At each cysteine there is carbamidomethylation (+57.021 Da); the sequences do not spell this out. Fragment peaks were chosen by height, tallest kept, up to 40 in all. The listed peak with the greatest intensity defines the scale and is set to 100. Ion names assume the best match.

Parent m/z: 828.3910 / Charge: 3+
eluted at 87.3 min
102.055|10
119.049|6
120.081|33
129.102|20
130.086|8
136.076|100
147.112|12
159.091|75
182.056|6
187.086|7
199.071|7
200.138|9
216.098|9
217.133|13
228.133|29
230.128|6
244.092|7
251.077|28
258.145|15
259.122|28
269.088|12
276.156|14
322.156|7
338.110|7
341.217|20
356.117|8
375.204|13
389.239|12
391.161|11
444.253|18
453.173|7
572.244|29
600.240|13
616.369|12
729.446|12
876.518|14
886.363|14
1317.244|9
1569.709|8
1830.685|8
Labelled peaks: 147.112: y1 | 276.156: y2 | 389.239: y3 | 616.369: y5 | 729.446: y6 | 876.518: y7 | 269.088: b2 | 356.117: b3 | 453.173: b4 | 600.240: b5 | 886.363: b8 | 129.102: y1-H2O | 130.086: y1-NH3 | 258.145: y2-H2O | 251.077: b2-H2O | 338.110: b3-H2O | 572.244: a5 | 200.138: int IN-CO | 216.098: int SQ | 228.133: int IN | 244.092: int EN | 341.217: int INL | 375.204: int FIN | 391.161: int NEF | 102.055: E immonium | 120.081: F immonium | 136.076: Y immonium | 159.091: W immonium
Top candidate: DH[Oxidation]SPFSQAWYENEFINLIEK (prob. 0.75) / something else (prob. 0.25)
Precursor neutral mass: 2482.151 Da

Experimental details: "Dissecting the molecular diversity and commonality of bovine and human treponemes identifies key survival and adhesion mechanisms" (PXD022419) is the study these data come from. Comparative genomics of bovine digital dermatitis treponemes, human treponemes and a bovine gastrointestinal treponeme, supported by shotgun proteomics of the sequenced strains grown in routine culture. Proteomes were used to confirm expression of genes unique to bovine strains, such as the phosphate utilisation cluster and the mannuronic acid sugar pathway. Recorded for this sample: material: cell pellet. The protein sample was treated with trypsin for digestion. Acquisition instrument: Q Exactive.